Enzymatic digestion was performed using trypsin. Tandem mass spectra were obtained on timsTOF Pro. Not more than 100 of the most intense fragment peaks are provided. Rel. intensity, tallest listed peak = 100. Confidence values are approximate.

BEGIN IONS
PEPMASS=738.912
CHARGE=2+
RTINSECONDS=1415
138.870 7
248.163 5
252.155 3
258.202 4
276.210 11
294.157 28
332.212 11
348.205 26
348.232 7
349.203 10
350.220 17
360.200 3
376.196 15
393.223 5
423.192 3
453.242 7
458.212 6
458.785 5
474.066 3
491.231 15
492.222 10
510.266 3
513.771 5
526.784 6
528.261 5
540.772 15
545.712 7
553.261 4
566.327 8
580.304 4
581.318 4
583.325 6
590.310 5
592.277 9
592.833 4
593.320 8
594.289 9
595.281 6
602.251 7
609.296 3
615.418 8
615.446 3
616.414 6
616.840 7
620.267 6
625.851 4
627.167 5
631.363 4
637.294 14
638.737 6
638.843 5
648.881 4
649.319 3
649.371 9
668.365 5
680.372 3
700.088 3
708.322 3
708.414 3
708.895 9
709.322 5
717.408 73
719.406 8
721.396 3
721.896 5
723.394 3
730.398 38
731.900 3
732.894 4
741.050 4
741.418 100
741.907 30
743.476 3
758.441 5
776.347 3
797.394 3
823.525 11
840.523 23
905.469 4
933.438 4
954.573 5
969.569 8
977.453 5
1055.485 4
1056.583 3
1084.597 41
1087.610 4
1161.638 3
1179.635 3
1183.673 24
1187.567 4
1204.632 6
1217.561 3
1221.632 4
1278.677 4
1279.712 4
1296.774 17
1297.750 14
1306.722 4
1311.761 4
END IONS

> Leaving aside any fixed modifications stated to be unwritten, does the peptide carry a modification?
The answer is yes: carbamylation on the N-terminus.

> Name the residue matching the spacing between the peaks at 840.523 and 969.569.
The residue matching the gap of 129.046 is glutamate (E), residue mass 129.043.

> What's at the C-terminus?
The residue is lysine (K).

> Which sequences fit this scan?
1. (carb)-HLVDEPQNLIKK, 0.90

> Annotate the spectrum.
b2 294.16
b3 393.22
b7-NH3²⁺ 423.19
int(PQNL) 453.24
int(PQNLI) 566.33
y10-H2O²⁺ 583.33
a5 609.30
y5 615.42
b5 637.29
y11²⁺ 648.88
parent-NH3²⁺ 730.40
y6 743.48
y7 840.52
y8 969.57
y9 1084.60
y10 1183.67
y11-NH3 1279.71

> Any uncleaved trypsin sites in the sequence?
Number missed: 1, directly after K11.

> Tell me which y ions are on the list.
y5, y6, y7, y8, y9, y10 and y11.